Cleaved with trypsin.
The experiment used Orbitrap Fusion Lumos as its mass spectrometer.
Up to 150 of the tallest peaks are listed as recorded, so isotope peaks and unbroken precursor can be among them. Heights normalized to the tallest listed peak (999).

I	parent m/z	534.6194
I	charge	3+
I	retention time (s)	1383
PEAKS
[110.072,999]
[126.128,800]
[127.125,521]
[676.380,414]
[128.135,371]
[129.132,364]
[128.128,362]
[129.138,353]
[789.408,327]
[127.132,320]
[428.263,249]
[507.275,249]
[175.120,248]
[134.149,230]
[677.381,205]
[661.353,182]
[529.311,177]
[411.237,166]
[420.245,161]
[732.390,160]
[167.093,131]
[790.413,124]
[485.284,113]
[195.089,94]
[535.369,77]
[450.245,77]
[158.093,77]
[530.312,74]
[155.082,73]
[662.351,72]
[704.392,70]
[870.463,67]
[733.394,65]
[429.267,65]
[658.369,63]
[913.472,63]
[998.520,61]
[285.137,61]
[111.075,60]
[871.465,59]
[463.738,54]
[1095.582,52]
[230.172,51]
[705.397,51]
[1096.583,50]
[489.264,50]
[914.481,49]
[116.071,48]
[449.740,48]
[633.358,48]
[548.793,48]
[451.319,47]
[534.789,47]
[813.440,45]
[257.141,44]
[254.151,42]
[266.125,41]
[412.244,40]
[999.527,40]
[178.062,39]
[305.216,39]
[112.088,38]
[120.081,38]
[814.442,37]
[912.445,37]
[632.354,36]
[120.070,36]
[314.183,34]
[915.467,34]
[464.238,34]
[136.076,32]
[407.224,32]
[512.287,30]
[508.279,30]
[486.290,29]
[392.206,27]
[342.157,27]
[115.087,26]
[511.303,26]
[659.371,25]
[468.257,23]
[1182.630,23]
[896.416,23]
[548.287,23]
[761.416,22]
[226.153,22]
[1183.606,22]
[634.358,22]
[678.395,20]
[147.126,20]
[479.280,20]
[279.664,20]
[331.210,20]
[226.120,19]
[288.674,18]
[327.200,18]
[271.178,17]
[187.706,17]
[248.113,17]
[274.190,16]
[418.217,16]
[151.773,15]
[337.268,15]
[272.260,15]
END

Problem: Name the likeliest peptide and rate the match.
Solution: [TMTpro]-DSPGAGHFTPGVR, 99%

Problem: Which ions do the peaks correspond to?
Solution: {"110.072": "imm. H", "126.128": "reporter ion", "127.125": "reporter ion", "676.380": "y6", "128.135": "reporter ion", "129.132": "reporter ion", "128.128": "reporter ion", "129.138": "reporter ion", "789.408": "b6", "127.132": "reporter ion", "428.263": "y4", "507.275": "b2", "175.120": "y1", "134.149": "reporter ion", "677.381": "y6 isotope", "661.353": "b4", "529.311": "y5", "411.237": "y4-NH3", "420.245": "b1", "732.390": "b5", "167.093": "int(GH-CO)", "790.413": "b6 isotope", "195.089": "int(GH)", "158.093": "y1-NH3", "530.312": "y5 isotope", "155.082": "int(PG)", "662.351": "b4 isotope", "704.392": "a5", "870.463": "y8", "733.394": "b5 isotope", "429.267": "y4 isotope", "658.369": "y6-H2O", "998.520": "y10", "285.137": "int(HF)", "111.075": "imm. H isotope", "871.465": "y8 isotope", "463.738": "b7^2", "1095.582": "y11", "705.397": "a5 isotope", "1096.583": "y11 isotope", "489.264": "b2-H2O", "633.358": "a4", "813.440": "y7", "257.141": "int(HF-CO)", "254.151": "int(PGV)", "266.125": "int(AGH)", "412.244": "y4-NH3 isotope", "999.527": "y10 isotope", "305.216": "intact tag", "112.088": "imm. R-NH3", "120.081": "imm. F", "814.442": "y7 isotope", "314.183": "y3-NH3", "464.238": "b7^2 isotope", "407.224": "y7^2", "512.287": "y5-NH3", "508.279": "b2 isotope", "342.157": "int(GHF)", "511.303": "y5-H2O", "659.371": "y6-H2O isotope", "548.287": "y11^2", "761.416": "a6", "634.358": "a4 isotope", "479.280": "a2", "331.210": "y3", "226.120": "int(PGA)", "274.190": "y2"}

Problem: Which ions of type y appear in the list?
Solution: y1, y2, y3, y4, y5, y6, y7, y8, y10 and y11.

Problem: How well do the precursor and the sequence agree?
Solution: With a calculated m/z of 534.6167, the error comes to +5.1 ppm.

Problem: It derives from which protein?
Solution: Glycogen synthase kinase-3 beta (Gsk3b, E9QAQ5), residues 304 to 316.

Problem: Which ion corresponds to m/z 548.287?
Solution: That's y11^2 at m/z 548.287, in other words the last 11 residues (PGAGHFTPGVR), charge 2+.